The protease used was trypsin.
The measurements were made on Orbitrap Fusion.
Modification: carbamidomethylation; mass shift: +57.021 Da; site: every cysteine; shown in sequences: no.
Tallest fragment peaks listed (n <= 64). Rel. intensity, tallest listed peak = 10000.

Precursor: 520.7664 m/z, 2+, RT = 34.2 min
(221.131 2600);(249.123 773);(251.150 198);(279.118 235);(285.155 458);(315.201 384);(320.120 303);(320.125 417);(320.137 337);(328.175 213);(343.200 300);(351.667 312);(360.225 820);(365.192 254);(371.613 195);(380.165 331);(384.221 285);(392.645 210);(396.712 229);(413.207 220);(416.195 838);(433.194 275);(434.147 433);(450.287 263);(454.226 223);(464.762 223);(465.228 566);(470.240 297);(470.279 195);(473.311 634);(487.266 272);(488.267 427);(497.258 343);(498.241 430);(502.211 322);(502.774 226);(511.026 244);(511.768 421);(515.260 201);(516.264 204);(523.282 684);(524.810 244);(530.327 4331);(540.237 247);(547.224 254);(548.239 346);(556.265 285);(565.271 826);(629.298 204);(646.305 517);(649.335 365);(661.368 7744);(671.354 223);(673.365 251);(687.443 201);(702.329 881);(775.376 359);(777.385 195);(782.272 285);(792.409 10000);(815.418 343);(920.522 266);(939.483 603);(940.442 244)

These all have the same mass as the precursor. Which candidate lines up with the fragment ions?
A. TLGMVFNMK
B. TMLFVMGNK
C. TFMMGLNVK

C, namely TFMMGLNVK. Looking at matched b and y ions, we get 3 for A, 2 for B and 10 for C.

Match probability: 99%
Peak identities:
221.131 a(2)
249.123 b(2)
279.118 int. FM
285.155 int. GLN
343.200 y(3)-NH3
360.225 y(3)
380.165 b(3)
384.221 int. GLNV
396.712 y(7)++
416.195 int. MGLN
433.194 int. MMGL
470.240 y(8)++
473.311 y(4)
511.768 precursor-H2O++
530.327 y(5)
661.368 y(6)
775.376 y(7)-NH3
792.409 y(7)
939.483 y(8)